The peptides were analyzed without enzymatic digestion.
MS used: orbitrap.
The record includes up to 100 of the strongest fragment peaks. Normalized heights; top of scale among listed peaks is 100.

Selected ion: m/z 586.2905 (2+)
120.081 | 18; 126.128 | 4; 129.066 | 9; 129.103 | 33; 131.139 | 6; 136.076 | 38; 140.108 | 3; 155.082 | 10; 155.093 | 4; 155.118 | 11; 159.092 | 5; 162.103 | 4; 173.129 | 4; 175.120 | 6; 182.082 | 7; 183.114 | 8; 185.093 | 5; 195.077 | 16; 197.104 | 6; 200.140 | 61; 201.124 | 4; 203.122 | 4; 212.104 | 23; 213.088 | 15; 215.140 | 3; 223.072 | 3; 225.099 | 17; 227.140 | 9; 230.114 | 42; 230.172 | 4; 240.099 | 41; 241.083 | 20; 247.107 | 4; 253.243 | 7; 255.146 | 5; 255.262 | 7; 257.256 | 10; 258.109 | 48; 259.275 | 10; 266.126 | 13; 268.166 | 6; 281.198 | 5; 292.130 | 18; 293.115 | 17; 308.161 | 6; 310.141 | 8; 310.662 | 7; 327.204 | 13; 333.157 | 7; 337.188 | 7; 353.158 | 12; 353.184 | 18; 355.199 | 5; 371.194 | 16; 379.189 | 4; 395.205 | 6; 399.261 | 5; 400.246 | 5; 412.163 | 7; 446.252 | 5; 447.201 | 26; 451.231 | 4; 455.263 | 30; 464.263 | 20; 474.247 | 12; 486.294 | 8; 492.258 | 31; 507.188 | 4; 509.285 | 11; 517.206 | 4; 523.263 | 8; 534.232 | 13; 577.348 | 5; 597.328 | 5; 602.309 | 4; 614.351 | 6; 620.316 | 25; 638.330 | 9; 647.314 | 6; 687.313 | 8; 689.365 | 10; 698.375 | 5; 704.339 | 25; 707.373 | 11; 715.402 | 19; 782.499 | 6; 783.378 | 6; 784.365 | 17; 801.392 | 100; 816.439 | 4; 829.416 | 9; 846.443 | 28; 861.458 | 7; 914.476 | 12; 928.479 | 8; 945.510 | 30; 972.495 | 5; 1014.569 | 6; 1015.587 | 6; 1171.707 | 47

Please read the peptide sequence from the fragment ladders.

The precursor at m/z 586.2905 with charge 2+ has a neutral mass of 1170.566 Da.

Take water plus a proton (19.018) as the start and read the y series from the C-terminus:
y1 182.082: +163.064 = Y
y2 310.141: +128.059 = Q
y3 447.201: +137.060 = H
y4 534.232: +87.031 = S
y5 647.314: +113.082 = L/I
y6 704.339: +57.025 = G
y7 801.392: +97.053 = P
y8 914.476: +113.084 = L/I
End of the y ladder to MH+: 257.10 = possibly A + W, or E + Q (order not shown)

The b series goes from the N-terminus, and its starting value is a proton (1.007):
b2 258.109: +257.102 = possibly A + W, or E + Q (order not shown)
b3 371.194: +113.085 = L/I

From these steps alone: [257.102 Da]LPGLSHQY. Mass does not tell L from I, so L stands for either.

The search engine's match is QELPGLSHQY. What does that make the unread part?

QE weighs 257.101, for the gap of 257.102.
Peptide mass: 1170.567 Da (calculated).

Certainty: firm
Interpreted peaks: 182.082 y1 | 310.141 y2 | 447.201 y3 | 534.232 y4 | 647.314 y5 | 704.339 y6 | 801.392 y7 | 914.476 y8 | 258.109 b2 | 371.194 b3 | 292.130 y2-H2O | 293.115 y2-NH3 | 517.206 y4-NH3 | 687.313 y6-NH3 | 783.378 y7-H2O | 784.365 y7-NH3 | 240.099 b2-H2O | 241.083 b2-NH3 | 353.184 b3-H2O | 707.373 b7-H2O | 972.495 b9-H2O | 230.114 a2 | 268.166 LPG internal | 353.158 SHQ internal | 355.199 PGLS internal | 395.205 GLSH internal | 492.258 PGLSH internal | 620.316 PGLSHQ internal | 136.076 imm. Y